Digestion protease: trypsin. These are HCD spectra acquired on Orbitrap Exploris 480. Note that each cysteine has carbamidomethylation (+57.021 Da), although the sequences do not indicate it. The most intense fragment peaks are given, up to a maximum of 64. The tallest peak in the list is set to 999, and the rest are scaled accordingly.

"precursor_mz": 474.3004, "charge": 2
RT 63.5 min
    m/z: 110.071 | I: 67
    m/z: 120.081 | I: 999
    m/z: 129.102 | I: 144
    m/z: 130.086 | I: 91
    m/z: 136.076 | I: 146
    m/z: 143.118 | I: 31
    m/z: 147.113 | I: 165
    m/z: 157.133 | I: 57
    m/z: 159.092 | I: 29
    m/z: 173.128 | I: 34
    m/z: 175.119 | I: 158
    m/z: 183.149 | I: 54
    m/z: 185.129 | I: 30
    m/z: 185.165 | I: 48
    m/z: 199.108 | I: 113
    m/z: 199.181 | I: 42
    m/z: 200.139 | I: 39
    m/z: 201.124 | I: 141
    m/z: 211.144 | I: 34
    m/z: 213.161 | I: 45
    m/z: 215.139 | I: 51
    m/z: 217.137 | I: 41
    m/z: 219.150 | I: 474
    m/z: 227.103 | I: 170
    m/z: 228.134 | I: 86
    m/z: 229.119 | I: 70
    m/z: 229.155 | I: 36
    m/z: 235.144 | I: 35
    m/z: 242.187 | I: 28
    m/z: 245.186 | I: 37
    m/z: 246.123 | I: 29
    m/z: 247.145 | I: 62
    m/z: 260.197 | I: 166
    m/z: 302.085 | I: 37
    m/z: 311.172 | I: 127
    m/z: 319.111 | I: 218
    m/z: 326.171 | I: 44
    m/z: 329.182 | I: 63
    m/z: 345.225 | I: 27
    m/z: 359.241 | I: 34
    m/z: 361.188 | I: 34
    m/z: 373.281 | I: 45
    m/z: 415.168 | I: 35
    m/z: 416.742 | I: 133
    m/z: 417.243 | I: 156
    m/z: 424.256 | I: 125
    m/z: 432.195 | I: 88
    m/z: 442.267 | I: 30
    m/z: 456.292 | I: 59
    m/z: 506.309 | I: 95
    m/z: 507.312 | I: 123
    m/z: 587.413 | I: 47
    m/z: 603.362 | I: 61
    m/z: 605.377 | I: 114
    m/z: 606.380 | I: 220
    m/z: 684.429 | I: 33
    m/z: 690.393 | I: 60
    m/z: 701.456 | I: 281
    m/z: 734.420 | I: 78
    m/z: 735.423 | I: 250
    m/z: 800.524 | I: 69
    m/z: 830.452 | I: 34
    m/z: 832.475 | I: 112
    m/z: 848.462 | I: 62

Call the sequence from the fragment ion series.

Taking the precursor at m/z 474.3004 with its charge of 2+, we get a neutral mass of 946.586 Da.

Here is the y series, read from the C-terminus and starting from water plus a proton (19.018):
y1 147.113: +128.095 = K
y2 260.197: +113.084 = L/I
y3 373.281: +113.084 = L/I
y5 587.413: +214.132 = possibly L/I + T
y6 701.456: +114.043 = N
y7 800.524: +99.068 = V
Final y -> MH+: 147.07 = F

b fragments, read from the N-terminus, starting with one proton (1.007):
b2 247.145: +246.138 = possibly F + V
b3 361.188: +114.043 = N

The steps fix FVN(214.132 Da)LLK, where a mass stands for residues that they leave open. Mass does not tell L from I, so L stands for either.

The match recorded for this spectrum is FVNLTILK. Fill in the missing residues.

- LT: calculated 214.132, observed 214.132
Whole peptide: calculated 946.585 Da, measured 946.586.

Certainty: 99%
Ion assignments: 120.081 [F immonium], 129.102 [y1-H2O], 130.086 [y1-NH3], 147.113 [y1], 219.150 [a2], 229.155 [y4-NH3++], 242.187 [y2-H2O], 247.145 [b2], 260.197 [y2], 311.172 [int NLT-H2O], 329.182 [int NLT], 361.188 [b3], 373.281 [y3], 442.267 [int NLTI], 587.413 [y5], 684.429 [y6-NH3], 701.456 [y6], 800.524 [y7]
Looks chimeric with: LPEVFALR, 2+, precursor 472.78. Ions: 175.119 [y1], 211.144 [b2], 359.241 [y3], 506.309 [y4], 605.377 [y5], 734.420 [y6]